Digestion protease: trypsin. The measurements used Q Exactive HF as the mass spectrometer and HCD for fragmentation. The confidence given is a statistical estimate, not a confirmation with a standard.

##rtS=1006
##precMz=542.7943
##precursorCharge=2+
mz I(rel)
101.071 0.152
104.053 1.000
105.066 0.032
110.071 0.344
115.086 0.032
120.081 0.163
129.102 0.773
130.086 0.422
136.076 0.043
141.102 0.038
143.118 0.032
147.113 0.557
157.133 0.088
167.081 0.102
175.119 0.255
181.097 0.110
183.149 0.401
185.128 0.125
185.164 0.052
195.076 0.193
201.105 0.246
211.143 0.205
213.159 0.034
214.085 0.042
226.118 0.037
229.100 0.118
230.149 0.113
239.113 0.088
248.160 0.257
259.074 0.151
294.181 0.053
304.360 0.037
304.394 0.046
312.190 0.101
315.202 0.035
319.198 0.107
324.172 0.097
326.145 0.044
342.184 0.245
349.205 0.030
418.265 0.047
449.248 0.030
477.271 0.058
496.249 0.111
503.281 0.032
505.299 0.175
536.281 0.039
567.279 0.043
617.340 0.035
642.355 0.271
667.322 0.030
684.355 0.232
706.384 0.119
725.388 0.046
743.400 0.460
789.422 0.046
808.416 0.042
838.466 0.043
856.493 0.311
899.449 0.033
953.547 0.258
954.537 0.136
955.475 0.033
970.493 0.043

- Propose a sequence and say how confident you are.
  MPLTHSVATK
Est. probability: 0.99
Close rivals: none

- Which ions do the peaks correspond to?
  m/z 147.113: y1
m/z 248.160: y2
m/z 319.198: y3
m/z 418.265: y4
m/z 505.299: y5
m/z 642.355: y6
m/z 743.400: y7
m/z 856.493: y8
m/z 953.547: y9
m/z 477.271: y9^2
m/z 229.100: b2
m/z 342.184: b3
m/z 667.322: b6
m/z 129.102: y1-H2O
m/z 130.086: y1-NH3
m/z 230.149: y2-H2O
m/z 725.388: y7-H2O
m/z 324.172: b3-H2O
m/z 201.105: a2
m/z 183.149: internal PL-CO
m/z 211.143: internal PL
m/z 239.113: internal TH
m/z 294.181: internal PLT-H2O
m/z 312.190: internal PLT
m/z 326.145: internal THS
m/z 449.248: internal PLTH
m/z 536.281: internal PLTHS
m/z 104.053: imm M
m/z 110.071: imm H

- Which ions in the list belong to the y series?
  y1, y2, y3, y4, y5, y6, y7, y8 and y9.

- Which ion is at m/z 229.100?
  That's b2 at m/z 229.100, in other words the first 2 residues (MP), charge 1+.

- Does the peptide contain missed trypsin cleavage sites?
  Zero.